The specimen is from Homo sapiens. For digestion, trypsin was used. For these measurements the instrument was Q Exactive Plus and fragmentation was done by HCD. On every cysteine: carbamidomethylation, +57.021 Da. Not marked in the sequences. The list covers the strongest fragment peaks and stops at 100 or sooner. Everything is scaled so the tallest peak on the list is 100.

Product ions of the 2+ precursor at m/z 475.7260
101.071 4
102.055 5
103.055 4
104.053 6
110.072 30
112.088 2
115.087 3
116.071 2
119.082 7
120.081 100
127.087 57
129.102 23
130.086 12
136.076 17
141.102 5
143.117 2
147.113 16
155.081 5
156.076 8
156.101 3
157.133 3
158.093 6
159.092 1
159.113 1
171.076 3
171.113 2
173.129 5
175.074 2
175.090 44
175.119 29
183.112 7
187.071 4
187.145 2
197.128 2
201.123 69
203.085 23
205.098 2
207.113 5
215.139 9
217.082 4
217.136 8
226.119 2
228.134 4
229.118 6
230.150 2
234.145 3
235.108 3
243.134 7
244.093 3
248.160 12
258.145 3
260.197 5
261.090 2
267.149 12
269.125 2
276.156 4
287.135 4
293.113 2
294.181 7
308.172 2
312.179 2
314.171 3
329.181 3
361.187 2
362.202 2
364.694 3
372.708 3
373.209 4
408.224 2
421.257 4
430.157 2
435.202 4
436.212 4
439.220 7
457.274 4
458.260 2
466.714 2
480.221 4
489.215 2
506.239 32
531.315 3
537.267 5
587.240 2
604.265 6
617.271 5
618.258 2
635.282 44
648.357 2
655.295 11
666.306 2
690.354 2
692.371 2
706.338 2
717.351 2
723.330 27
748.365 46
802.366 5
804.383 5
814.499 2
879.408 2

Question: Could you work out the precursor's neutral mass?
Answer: The m/z less the proton mass (1.00728), all multiplied by 2, is 949.437 Da.

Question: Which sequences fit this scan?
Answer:
- AMIEAMER | 99%

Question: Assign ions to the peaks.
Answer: 102.055 imm. E | 104.053 imm. M | 112.088 imm. R-NH3 | 158.093 y1-NH3 | 175.090 a2 | 175.119 y1 | 203.085 b2 | 287.135 y2-NH3 | 314.171 int IEA | 435.202 y3 | 489.215 y4-NH3 | 506.239 y4 | 617.271 y5-H2O | 618.258 y5-NH3 | 635.282 y5 | 748.365 y6 | 879.408 y7

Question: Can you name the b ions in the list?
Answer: b2.

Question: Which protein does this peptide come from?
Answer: Guanine nucleotide-binding protein subunit alpha-15 (GNA15, P30679), residues 92 to 99.